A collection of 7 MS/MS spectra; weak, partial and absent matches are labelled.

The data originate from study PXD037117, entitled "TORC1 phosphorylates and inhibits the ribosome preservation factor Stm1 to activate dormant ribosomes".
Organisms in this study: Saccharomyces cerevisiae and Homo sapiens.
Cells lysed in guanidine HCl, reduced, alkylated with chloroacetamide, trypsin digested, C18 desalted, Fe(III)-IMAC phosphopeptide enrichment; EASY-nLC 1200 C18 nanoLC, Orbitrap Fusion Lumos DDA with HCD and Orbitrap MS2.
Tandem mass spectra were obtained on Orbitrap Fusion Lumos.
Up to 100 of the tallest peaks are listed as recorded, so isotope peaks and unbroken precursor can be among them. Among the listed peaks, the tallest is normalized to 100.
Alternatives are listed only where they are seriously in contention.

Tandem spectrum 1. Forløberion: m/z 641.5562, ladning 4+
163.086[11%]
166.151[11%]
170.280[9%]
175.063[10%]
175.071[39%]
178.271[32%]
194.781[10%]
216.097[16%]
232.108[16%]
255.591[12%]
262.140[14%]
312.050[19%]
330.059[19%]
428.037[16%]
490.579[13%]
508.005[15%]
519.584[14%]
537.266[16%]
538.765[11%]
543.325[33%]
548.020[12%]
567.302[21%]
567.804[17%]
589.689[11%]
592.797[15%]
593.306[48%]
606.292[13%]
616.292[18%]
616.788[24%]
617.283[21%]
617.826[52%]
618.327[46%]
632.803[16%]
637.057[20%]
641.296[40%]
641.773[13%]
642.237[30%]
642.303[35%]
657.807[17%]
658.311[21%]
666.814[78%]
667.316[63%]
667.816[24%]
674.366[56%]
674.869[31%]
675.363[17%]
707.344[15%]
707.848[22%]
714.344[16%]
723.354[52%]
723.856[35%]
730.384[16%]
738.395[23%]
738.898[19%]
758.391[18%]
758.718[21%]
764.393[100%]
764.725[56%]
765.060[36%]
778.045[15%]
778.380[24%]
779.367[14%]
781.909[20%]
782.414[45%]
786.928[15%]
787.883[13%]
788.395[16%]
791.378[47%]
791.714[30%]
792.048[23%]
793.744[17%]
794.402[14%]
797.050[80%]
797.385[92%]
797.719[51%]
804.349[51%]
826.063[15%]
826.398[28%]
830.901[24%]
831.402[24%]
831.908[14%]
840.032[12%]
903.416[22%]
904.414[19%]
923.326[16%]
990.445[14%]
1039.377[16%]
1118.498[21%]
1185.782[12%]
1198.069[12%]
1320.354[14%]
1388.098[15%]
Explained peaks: 797.385 = y21(3+) isotope, 797.050 = y21(3+), 666.814 = b13(2+), 667.316 = b13(2+) isotope, 674.366 = y12-H3PO4(2+), 723.354 = y12(2+), 617.826 = y11-H3PO4(2+), 804.349 = b8, 797.719 = y21(3+) 2nd isotope, 618.327 = y11-H3PO4(2+) isotope, 175.071 = b2, 723.856 = y12(2+) isotope, 674.869 = y12-H3PO4(2+) isotope, 826.398 = y22(3+) isotope, 667.816 = b13(2+) 2nd isotope, 830.901 = y14(2+), 778.380 = y13-H2O(2+), 831.402 = y14(2+) isotope, 616.788 = b12(2+) isotope, 738.395 = y13-H3PO4(2+), 903.416 = b9, 567.302 = y10-H3PO4(2+), 617.283 = b12(2+) 2nd isotope, 658.311 = b13-NH3(2+), 1118.498 = b11, 781.909 = y14-H3PO4(2+), 637.057 = parent-H2O(4+), 904.414 = b9 isotope, 738.898 = y13-H3PO4(2+) isotope, 616.292 = b12(2+), 567.804 = y10-H3PO4(2+) isotope, 675.363 = y12-H3PO4(2+) 2nd isotope, 537.266 = y4, 714.344 = y12-H2O(2+), 216.097 = internal TN, 826.063 = y22(3+), 778.045 = y20(3+), 262.140 = y2, 831.908 = y14(2+) 2nd isotope, 990.445 = b10, 606.292 = y5-H3PO4
Potential peptides:
1. SSGTNNKDVSQITSSPKKS(+79.97)FQDK (weak)
2. SSGTNNKDVSQITSS(+79.97)PKKSFQDK (very weak)
3. SSGTNNKDVSQITS(+79.97)SPKKSFQDK (very weak)
The doubt is over which residue is modified.

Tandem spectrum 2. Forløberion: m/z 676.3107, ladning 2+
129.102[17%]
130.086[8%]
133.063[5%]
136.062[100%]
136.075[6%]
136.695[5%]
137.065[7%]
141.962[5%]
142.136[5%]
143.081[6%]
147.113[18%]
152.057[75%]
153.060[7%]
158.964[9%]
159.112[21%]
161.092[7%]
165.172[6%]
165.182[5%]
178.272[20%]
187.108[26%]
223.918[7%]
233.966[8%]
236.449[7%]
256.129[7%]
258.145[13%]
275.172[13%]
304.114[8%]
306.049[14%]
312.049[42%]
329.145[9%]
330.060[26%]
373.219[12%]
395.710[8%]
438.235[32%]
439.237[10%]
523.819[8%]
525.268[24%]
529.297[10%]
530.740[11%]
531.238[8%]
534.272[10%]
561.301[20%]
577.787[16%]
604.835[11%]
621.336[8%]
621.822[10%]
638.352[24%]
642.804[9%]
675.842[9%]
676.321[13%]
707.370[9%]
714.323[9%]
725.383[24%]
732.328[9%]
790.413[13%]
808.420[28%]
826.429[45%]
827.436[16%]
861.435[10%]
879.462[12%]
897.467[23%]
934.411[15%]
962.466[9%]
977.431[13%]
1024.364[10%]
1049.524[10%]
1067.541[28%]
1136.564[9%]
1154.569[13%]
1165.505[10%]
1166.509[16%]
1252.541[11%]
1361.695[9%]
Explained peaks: 826.429 = y7, 438.235 = y3, 808.420 = y7-H2O, 1067.541 = y10-H3PO4, 187.108 = b2, 638.352 = y5, 725.383 = y6, 897.467 = y8, 159.112 = a2, 147.113 = y1, 129.102 = y1-H2O, 827.436 = y7 isotope, 577.787 = y11-H3PO4(2+), 1154.569 = y11-H3PO4, 275.172 = y2, 258.145 = y2-NH3, 879.462 = y8-H2O, 1252.541 = y11, 1165.505 = y10, 439.237 = y3 isotope, 707.370 = y6-H2O, 130.086 = y1-NH3, 256.129 = b3-H3PO4, 136.075 = Imm-Y
Potential peptides:
1. VSS(+79.97)TATSSIYQK (strong)
2. VSST(+79.97)ATSSIYQK (very weak)
The doubt is over which residue is modified.
Calculated mass: 1350.6068 Da
Residues the ladder does not order: S3-T4, S8-I9

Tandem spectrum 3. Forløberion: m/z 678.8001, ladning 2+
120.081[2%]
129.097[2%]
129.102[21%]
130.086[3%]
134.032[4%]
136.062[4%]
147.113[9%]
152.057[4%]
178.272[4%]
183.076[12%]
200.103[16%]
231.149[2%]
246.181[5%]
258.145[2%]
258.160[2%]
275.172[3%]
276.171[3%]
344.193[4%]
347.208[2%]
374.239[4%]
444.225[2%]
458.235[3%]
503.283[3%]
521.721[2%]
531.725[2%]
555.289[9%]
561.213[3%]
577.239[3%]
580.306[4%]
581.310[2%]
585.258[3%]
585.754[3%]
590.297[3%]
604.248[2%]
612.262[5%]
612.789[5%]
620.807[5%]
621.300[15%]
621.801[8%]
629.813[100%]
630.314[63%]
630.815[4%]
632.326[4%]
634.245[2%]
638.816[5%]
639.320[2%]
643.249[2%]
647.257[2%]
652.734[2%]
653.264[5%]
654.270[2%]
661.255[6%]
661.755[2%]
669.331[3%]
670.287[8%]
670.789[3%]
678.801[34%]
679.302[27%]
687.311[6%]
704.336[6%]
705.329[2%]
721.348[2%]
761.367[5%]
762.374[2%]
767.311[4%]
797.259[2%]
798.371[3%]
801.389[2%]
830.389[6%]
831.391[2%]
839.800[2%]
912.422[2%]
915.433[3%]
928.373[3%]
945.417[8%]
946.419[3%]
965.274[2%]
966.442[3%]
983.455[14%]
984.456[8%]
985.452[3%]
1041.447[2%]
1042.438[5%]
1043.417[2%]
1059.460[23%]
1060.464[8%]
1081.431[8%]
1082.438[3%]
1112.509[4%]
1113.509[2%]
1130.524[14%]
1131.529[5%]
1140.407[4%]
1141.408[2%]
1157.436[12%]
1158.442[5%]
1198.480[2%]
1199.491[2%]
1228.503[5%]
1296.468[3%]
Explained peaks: 629.813 = parent-H3PO4(2+), 630.314 = parent-H3PO4(2+) isotope, 678.801 = parent(2+), 679.302 = parent(2+) isotope, 129.102 = y1-H2O, 1130.524 = y10-H3PO4, 983.455 = y9-H3PO4, 147.113 = y1, 555.289 = y5-H3PO4, 670.287 = parent-NH3(2+), 984.456 = y9-H3PO4 isotope, 1081.431 = y9, 704.336 = b6, 687.311 = b6-NH3, 653.264 = y5, 1131.529 = y10-H3PO4 isotope, 1228.503 = y10, 344.193 = y3-H3PO4, 1112.509 = b10-H3PO4, 630.815 = parent-H3PO4(2+) 2nd isotope, 767.311 = y6, 915.433 = b8, 276.171 = b2, 669.331 = y6-H3PO4, 670.789 = parent-NH3(2+) isotope, 798.371 = y7-H3PO4, 1082.438 = y9 isotope, 275.172 = y2, 985.452 = y9-H3PO4 2nd isotope, 590.297 = b5, 130.086 = y1-NH3, 258.160 = b2-H2O, 912.422 = y8-H3PO4, 347.208 = b3, 654.270 = y5 isotope, 258.145 = y2-NH3, 1113.509 = b10-H3PO4 isotope, 444.225 = b4-NH3, 705.329 = b6 isotope, 801.389 = b7, 120.081 = Imm-F
Potential peptides:
1. KFANENPNS(+79.97)QK (very strong)
Calculated mass: 1355.5871 Da
Residues the ladder does not order: N4-E5

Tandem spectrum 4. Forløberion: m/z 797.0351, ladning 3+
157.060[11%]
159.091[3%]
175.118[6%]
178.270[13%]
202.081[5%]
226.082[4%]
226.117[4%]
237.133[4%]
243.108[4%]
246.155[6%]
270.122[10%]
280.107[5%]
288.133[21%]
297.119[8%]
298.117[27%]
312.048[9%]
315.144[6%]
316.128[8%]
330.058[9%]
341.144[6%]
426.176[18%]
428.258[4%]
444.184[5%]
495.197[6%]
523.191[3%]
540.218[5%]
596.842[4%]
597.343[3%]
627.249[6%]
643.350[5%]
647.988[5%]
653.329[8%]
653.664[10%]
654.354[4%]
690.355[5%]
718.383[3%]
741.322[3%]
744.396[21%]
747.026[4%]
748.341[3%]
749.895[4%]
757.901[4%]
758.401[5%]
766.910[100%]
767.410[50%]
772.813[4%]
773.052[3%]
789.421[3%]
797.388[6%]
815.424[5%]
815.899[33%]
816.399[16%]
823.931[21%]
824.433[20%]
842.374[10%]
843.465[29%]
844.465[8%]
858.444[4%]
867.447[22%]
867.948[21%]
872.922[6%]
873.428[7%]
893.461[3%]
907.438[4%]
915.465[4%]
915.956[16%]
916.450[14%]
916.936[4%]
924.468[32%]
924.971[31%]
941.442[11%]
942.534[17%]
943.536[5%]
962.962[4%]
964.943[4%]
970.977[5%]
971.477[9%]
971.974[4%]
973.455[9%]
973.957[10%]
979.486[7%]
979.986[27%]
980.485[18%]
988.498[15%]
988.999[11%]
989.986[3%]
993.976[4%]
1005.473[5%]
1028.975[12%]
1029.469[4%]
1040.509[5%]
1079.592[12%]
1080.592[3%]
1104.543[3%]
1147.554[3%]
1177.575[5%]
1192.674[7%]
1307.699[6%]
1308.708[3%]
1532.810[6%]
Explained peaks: 766.910 = y14-H3PO4(2+), 767.410 = y14-H3PO4(2+) isotope, 815.899 = y14(2+), 924.468 = y17-H3PO4(2+), 924.971 = y17-H3PO4(2+) isotope, 843.465 = y8-H3PO4, 298.117 = b2-H2O, 867.447 = y16-H3PO4(2+), 288.133 = a2, 867.948 = y16-H3PO4(2+) isotope, 744.396 = y7-H3PO4, 823.931 = y15-H3PO4(2+), 824.433 = y15-H3PO4(2+) isotope, 426.176 = b3-H2O, 942.534 = y9-H3PO4, 816.399 = y14(2+) isotope, 988.498 = y18-H3PO4(2+), 1079.592 = y10-H3PO4, 1028.975 = y18-NH3(2+), 941.442 = y8, 988.999 = y18-H3PO4(2+) isotope, 842.374 = y7, 973.957 = y17(2+) isotope, 973.455 = y17(2+), 844.465 = y8-H3PO4 isotope, 316.128 = b2, 873.428 = y15(2+) isotope, 1192.674 = y11-H3PO4, 246.155 = y2, 315.144 = internal WQ, 872.922 = y15(2+), 627.249 = b5-H2O, 1307.699 = y12-H3PO4, 341.144 = internal PQD, 175.118 = y1, 1532.810 = y14-H3PO4, 943.536 = y9-H3PO4 isotope, 643.350 = y6-H3PO4, 690.355 = internal PQDLHV, 444.184 = b3, 1040.509 = y9, 202.081 = internal NS, 540.218 = b4-H2O, 1177.575 = y10, 596.842 = y11-H3PO4(2+), 428.258 = y4-H3PO4, 964.943 = y17-NH3(2+), 654.354 = y12-H3PO4(2+), 226.117 = internal PQ, 1029.469 = y18-NH3(2+) isotope, 243.108 = internal QN, 237.133 = internal HV, 907.438 = y16-H2O(2+), 1080.592 = y10-H3PO4 isotope, 718.383 = y13-H3PO4(2+), 159.091 = Imm-W, 1308.708 = y12-H3PO4 isotope, 597.343 = y11-H3PO4(2+) isotope, 741.322 = y6
Potential peptides:
1. EWQNSNPQDLHVVTSQIS(+79.97)AR (strong)
2. EWQNSNPQDLHVVTS(+79.97)QISAR (very weak)
The doubt is over which residue is modified.
Calculated mass: 2388.0860 Da
Residues the ladder does not order: E1-W2, N4-S5, P7-L10, S15-S18

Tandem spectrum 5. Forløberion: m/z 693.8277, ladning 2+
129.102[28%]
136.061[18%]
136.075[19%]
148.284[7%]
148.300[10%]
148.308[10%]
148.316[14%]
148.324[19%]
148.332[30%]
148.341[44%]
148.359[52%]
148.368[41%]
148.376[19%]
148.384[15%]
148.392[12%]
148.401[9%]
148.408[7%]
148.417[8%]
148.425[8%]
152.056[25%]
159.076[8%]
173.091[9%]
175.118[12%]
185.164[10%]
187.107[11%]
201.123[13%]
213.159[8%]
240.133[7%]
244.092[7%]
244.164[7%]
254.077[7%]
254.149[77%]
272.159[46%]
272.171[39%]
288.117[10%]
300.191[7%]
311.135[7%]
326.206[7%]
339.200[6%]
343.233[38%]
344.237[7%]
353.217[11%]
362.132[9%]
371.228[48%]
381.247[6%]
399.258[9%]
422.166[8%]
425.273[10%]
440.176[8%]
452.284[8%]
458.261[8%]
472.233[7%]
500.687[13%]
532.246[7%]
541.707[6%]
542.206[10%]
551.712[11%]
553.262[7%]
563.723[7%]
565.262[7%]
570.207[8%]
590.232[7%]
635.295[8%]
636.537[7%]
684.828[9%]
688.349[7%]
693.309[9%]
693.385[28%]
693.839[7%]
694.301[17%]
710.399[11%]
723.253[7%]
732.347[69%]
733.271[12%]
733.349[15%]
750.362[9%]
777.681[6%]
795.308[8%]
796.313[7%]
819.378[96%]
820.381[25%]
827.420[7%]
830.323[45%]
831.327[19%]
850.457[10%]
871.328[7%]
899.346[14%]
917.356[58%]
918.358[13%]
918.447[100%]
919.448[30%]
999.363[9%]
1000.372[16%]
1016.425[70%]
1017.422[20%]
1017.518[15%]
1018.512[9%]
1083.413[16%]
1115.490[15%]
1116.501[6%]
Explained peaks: 918.447 = y8-H3PO4, 819.378 = y7-H3PO4, 254.149 = b3-H2O, 1016.425 = y8, 732.347 = y6-H3PO4, 917.356 = y7, 371.228 = b4, 272.159 = b3, 830.323 = y6, 272.171 = y2, 343.233 = a4, 919.448 = y8-H3PO4 isotope, 820.381 = y7-H3PO4 isotope, 1017.422 = y8 isotope, 831.327 = y6 isotope, 136.075 = Imm-Y, 733.349 = y6-H3PO4 isotope, 1115.490 = b10, 899.346 = y7-H2O, 918.358 = y7 isotope, 201.123 = internal SL, 175.118 = y1, 733.271 = y5, 187.107 = internal VS, 353.217 = b4-H2O, 185.164 = internal LV-CO, 399.258 = internal SLVV, 635.295 = y5-H3PO4, 570.207 = y4, 159.076 = b2, 213.159 = internal LV, 452.284 = b5-H2O, 472.233 = y4-H3PO4, 244.164 = a3, 300.191 = internal SLV, 344.237 = a4 isotope, 1116.501 = b10 isotope
Potential peptides:
1. ASLVVSPYMS(+79.97)PR (very strong)
Calculated mass: 1385.6414 Da
Residues the ladder does not order: A1-S2, M9-S10

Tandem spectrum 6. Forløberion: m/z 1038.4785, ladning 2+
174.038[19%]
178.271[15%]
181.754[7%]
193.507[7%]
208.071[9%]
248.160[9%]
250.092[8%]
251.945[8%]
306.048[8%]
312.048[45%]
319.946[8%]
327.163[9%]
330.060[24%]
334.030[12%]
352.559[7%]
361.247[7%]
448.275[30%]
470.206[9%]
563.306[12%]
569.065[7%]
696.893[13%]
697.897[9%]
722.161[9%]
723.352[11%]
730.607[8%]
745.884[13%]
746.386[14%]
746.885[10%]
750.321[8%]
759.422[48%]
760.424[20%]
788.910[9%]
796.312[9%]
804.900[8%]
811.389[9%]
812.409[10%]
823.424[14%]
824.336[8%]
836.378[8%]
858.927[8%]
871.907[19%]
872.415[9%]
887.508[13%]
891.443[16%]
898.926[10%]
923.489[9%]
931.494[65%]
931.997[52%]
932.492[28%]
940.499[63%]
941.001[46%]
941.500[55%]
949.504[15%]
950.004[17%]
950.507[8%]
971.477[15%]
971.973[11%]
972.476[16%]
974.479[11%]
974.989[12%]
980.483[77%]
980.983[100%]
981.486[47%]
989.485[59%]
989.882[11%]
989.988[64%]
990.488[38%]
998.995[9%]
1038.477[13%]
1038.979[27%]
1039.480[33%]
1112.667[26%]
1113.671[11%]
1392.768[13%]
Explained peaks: 989.988 = parent-H3PO4(2+) isotope, 989.485 = parent-H3PO4(2+), 759.422 = y7, 990.488 = parent-H3PO4(2+) 2nd isotope, 1039.480 = parent(2+) 2nd isotope, 448.275 = y4, 1038.979 = parent(2+) isotope, 1112.667 = y10, 760.424 = y7 isotope, 746.386 = y13(2+) isotope, 1392.768 = y13-H3PO4, 696.893 = y13-H3PO4(2+), 1038.477 = parent(2+), 887.508 = y8, 745.884 = y13(2+), 563.306 = y5, 1113.671 = y10 isotope, 746.885 = y13(2+) 2nd isotope, 248.160 = y2, 811.389 = y14(2+), 361.247 = y3
Potential peptides:
1. LS(+79.97)SSMPNS(+79.97)PKKPVDSLTK (very weak)
2. LSSS(+79.97)MPNS(+79.97)PKKPVDSLTK (very weak)
3. LSS(+79.97)SMPNS(+79.97)PKKPVDSLTK (very weak)
The doubt is over which residue is modified.

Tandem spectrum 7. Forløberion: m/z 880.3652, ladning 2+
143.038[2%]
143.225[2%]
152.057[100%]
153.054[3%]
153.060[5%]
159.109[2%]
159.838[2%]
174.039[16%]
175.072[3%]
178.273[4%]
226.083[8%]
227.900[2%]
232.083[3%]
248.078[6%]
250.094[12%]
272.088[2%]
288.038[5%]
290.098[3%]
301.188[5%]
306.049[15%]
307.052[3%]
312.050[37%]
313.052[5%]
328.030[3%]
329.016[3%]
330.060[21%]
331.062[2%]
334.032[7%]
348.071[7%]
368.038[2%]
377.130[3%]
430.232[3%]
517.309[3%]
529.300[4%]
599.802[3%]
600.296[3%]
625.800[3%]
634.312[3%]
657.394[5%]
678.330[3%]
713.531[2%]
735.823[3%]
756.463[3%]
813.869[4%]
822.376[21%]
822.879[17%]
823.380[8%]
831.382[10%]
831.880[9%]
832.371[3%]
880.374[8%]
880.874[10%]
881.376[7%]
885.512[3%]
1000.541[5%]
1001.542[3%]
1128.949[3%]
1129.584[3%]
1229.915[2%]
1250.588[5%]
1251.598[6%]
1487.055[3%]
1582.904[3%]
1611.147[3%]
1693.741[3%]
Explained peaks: 880.874 = parent(2+) isotope, 831.382 = parent-H3PO4(2+), 831.880 = parent-H3PO4(2+) isotope, 880.374 = parent(2+), 881.376 = parent(2+) 2nd isotope, 657.394 = y6, 301.188 = y3, 1000.541 = y9, 529.300 = y5, 290.098 = b3, 832.371 = parent-H3PO4(2+) 2nd isotope, 1001.542 = y9 isotope, 756.463 = y7, 430.232 = y4, 377.130 = b4, 885.512 = y8, 735.823 = y13(2+), 1129.584 = y10, 599.802 = y11-H3PO4(2+), 600.296 = y11-H3PO4(2+) isotope, 175.072 = b2, 272.088 = b3-H2O
Potential peptides:
1. SSDSSS(+79.97)EDEVKVEGPK (moderate)
2. SSDSS(+79.97)SEDEVKVEGPK (very weak)
The doubt is over which residue is modified.